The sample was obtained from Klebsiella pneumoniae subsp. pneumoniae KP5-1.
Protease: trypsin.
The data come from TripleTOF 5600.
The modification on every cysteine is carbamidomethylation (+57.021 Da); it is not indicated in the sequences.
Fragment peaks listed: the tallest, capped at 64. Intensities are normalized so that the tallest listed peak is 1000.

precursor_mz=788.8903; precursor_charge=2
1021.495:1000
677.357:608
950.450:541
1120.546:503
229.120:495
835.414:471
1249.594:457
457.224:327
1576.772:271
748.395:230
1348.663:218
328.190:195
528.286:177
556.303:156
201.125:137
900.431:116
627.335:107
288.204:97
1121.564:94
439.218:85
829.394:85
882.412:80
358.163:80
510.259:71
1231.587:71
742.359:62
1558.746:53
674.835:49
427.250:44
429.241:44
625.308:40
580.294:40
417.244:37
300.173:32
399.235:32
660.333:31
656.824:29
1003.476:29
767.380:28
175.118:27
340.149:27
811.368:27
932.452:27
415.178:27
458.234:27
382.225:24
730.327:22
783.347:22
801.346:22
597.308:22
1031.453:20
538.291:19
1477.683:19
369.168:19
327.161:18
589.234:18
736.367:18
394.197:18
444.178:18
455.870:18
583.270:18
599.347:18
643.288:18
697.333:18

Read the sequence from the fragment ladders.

Precursor record: m/z 788.8903 | charge 2+ | neutral mass 1575.766 Da.

With water plus a proton (19.018) as the starting point, the y ladder from the C-terminus reads:
y1 175.118: +156.100 = R
y2 288.204: +113.086 = L/I
y3 417.244: +129.040 = E
y4 580.294: +163.050 = Y
y5 677.357: +97.063 = P
y6 748.395: +71.038 = A
y7 835.414: +87.019 = S
y8 950.450: +115.036 = D
y9 1021.495: +71.045 = A
y10 1120.546: +99.051 = V
y11 1249.594: +129.048 = E
y12 1348.663: +99.069 = V
MH+ exceeds the last y ion by 228.11, corresponding to a gap that could be D + L/I, or E + V, or M + P

b ions in order from the N-terminus, measured from a proton (1.007):
b2 229.120: +228.113 = a gap that could be D + L/I, or E + V, or M + P
b3 328.190: +99.070 = V
b4 457.224: +129.034 = E
b5 556.303: +99.079 = V
b6 627.335: +71.032 = A
b7 742.359: +115.024 = D
b8 829.394: +87.035 = S
b9 900.431: +71.037 = A

These singly charged ions give only part of the sequence: [228.113]VEVADSAPYELR. Any L could be I.

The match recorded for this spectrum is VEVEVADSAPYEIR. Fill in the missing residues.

VE accounts for the 228.113 gap (calc. 228.111).
Whole peptide: calculated 1575.778 Da, measured 1575.766.

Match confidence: 99%
Explained peaks:
m/z 175.118: y1
m/z 201.125: a2
m/z 229.120: b2
m/z 288.204: y2
m/z 328.190: b3
m/z 340.149: EVE-H2O internal
m/z 358.163: EVE internal
m/z 399.235: y3-H2O
m/z 415.178: EVAD internal
m/z 417.244: y3
m/z 439.218: b4-H2O
m/z 457.224: b4
m/z 458.234: b4 iso1
m/z 538.291: b5-H2O
m/z 556.303: b5
m/z 580.294: y4
m/z 625.308: y11++
m/z 627.335: b6
m/z 660.333: y5-NH3
m/z 674.835: y12++
m/z 677.357: y5
m/z 742.359: b7
m/z 748.395: y6
m/z 811.368: b8-H2O
m/z 829.394: b8
m/z 835.414: y7
m/z 882.412: b9-H2O
m/z 900.431: b9
m/z 932.452: y8-H2O
m/z 950.450: y8
m/z 1003.476: y9-H2O
m/z 1021.495: y9
m/z 1120.546: y10
m/z 1121.564: y10 iso1
m/z 1231.587: y11-H2O
m/z 1249.594: y11
m/z 1348.663: y12
m/z 1477.683: y13
m/z 1576.772: precursor